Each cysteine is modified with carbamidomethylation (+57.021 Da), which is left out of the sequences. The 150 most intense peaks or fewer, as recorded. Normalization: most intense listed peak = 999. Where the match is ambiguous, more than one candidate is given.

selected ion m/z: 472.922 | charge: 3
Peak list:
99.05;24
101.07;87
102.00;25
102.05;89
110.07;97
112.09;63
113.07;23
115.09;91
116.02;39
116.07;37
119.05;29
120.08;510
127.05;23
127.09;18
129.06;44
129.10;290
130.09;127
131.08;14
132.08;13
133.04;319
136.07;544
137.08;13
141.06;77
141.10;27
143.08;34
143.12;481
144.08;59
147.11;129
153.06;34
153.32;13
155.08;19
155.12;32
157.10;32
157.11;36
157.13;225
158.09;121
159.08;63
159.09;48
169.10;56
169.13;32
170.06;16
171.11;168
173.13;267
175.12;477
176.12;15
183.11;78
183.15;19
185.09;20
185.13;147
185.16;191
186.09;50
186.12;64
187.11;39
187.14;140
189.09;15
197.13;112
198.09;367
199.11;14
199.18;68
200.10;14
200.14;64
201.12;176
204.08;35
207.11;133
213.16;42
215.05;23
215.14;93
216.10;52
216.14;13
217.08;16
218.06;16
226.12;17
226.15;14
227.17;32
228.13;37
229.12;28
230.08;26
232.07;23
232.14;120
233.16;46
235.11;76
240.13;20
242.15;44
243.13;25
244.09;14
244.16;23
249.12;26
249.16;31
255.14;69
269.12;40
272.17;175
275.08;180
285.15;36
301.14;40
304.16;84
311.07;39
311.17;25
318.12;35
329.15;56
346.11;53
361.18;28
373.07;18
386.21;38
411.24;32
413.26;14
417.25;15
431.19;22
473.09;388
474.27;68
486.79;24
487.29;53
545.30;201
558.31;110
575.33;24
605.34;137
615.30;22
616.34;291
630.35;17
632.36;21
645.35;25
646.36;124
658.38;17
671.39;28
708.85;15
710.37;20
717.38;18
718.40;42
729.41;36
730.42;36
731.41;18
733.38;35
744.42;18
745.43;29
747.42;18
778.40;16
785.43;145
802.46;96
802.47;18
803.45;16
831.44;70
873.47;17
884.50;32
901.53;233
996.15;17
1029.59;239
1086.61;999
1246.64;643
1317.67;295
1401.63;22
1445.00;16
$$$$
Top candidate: VACGGAVNIFRPR
Reliability: firm, 99%
Calculated mass: 1415.7456 Da
Intensity explained: 45%
Backbone bonds with an ion: 9 of 12
Observed mass: 1415.744 Da
Specificity: one end was not made by the enzyme
Peak labels:
1086.61 y10
1246.64 y11
120.08 Imm-F
143.12 a2
175.12 y1
133.04 Imm-C(cam)
1317.67 y12
1029.59 y9
901.53 y7
275.08 CGG internal
272.17 y2
171.11 b2
785.43 y6-NH3
158.09 y1-NH3
558.31 y4-NH3
802.46 y6
101.07 GA-CO internal
255.14 y2-NH3
474.27 VNIF internal
200.14 NI-CO internal
112.09 Imm-R-NH3
346.11 ACGG internal
186.09 GGA internal
129.06 GA internal
228.13 NI internal
285.15 AVN internal
157.11 y1-H2O
204.08 AC-CO internal
884.50 y7-NH3
411.24 y3-NH3
671.39 y5-NH3
486.79 y8++
232.07 AC internal
218.06 CG internal
176.12 y1 iso1

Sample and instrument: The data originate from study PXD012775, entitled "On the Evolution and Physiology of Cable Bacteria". The material is from Candidatus Electronema. The sample: material: freshwater sediment enrichment lysate. Protease used: trypsin. Spectra were acquired on Q Exactive. Fragments with a clear isotope pattern were recalculated as singly charged ions.